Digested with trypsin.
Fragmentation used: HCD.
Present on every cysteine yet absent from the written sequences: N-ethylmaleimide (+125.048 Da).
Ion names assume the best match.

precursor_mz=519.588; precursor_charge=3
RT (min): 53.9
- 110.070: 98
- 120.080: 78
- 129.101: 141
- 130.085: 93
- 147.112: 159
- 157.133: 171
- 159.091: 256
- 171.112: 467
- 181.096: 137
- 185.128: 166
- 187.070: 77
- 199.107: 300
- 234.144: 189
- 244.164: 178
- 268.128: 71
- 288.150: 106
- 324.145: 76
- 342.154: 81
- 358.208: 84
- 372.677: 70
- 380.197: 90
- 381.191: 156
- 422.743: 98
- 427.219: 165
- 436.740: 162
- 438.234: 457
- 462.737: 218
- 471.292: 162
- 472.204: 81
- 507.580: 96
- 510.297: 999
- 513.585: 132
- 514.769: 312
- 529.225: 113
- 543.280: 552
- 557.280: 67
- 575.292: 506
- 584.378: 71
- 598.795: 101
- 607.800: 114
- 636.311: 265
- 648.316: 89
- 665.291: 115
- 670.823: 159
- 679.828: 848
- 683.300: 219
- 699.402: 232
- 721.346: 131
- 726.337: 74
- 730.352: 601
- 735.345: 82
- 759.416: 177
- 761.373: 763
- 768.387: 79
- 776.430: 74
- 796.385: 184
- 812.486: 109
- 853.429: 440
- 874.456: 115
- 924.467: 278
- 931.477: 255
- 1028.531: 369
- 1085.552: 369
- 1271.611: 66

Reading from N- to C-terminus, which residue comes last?
Lysine, written K.

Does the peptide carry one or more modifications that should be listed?
No, there is none to report.

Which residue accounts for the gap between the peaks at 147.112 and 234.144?
A residue mass of 87.032, that of serine (S), matches the observed gap of 87.032.

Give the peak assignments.
  147.112 y1 +K
  234.144 y2 +S
  438.234 y4 +GF
  575.292 y5 +H
  288.150 y5 2+
  761.373 y6 +W
  381.191 y6 2+
  874.456 y7 +I
  931.477 y8 +G
  1028.531 y9 +P
  514.769 y9 2+
  1085.552 y10 +G
  543.280 y10 2+
  607.800 y11 2+ +E
  1271.611 y12 +G
  636.311 y12 2+
  679.828 y13 2+ +S
  730.352 y14 2+ +T
  199.107 b2 +PT
  472.204 b5 +SGE
  529.225 b6 +G
  683.300 b8 +PG
  796.385 b9 +I
  129.101 y1-H2O
  130.085 y1-NH3
  557.280 y5-H2O
  372.677 y6-NH3 2+
  598.795 y11-H2O 2+
  670.823 y13-H2O 2+
  721.346 y14-H2O 2+
  181.096 b2-H2O
  268.128 b3-H2O
  665.291 b8-H2O
  171.112 a2
  768.387 a9
  513.585 parent-H2O 3+
  187.070 internal GE
  324.145 internal WH
  342.154 internal HGF
  110.070 imm. H
  120.080 imm. F
  159.091 imm. W

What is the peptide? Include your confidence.
PTSGEGPGIWHGFSK (very high)

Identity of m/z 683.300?
The peak at m/z 683.300 belongs to b8, i.e. the first 8 residues (PTSGEGPG), charge 1+.

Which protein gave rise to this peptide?
RHTO0S20e02454g1_1 (RHTO0S_20e02454g, A0A061BFV1, Rhodotorula toruloides), residues 275 to 289 (not unique: other genes encoding it, 3).

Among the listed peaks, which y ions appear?
y1, y2, y4, y5, y6, y7, y8, y9, y10, y11, y12, y13 and y14.

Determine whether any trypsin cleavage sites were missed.
Missed sites: 0.